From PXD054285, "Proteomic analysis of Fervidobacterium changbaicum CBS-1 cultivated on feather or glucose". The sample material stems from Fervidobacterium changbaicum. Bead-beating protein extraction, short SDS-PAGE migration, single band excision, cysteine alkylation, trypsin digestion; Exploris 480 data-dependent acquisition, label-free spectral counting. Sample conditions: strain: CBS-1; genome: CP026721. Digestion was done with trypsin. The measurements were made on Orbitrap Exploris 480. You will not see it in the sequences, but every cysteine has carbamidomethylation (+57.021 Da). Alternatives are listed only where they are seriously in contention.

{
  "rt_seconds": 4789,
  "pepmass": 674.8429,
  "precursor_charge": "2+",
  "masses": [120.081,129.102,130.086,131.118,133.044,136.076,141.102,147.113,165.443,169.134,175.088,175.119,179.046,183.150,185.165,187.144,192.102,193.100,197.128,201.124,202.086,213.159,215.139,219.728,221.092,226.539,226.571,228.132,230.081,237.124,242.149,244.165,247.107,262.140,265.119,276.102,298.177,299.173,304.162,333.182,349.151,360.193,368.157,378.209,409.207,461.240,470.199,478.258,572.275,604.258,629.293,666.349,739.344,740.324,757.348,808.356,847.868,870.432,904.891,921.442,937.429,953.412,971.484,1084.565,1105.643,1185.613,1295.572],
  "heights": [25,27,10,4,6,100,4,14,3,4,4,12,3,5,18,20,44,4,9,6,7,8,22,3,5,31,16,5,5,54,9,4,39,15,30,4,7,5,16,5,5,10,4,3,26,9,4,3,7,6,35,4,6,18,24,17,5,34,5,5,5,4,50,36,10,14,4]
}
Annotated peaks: y1 +K 147.113; y2 +D 262.140; y3 +F 409.207; y4 +Y 572.275; y5 +G 629.293; y6 +Q 757.348; y7 +L 870.432; y8 +T 971.484; y9 +L 1084.565; y10 +T 1185.613; b2 +YT 265.119; b3 +L 378.209; y1-H2O 129.102; y1-NH3 130.086; y6-H2O 739.344; y6-NH3 740.324; b2-H2O 247.107; b3-H2O 360.193; b4-H2O 461.240; a2 237.124; int(TL-CO) 187.144; int(TL-H2O) 197.128; int(TL) 215.139; int(GY) 221.092; int(LQ) 242.149; int(LQG) 299.173; int(QGY) 349.151; imm(F) 120.081; imm(Y) 136.076
Putative peptide: YTLTLQGYFDK (high, 99%)
Modified residues: none
Theoretical neutral mass: 1347.6711 Da
Matched intensity: 69%
Bonds covered: 10 of 10
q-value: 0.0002
Protein match: ABC transporter (CBS1_05975, A0ABX5QS53)
Position in protein: 172-182
Organism: Fervidobacterium changbaicum
Precursor neutral mass: 1347.671 Da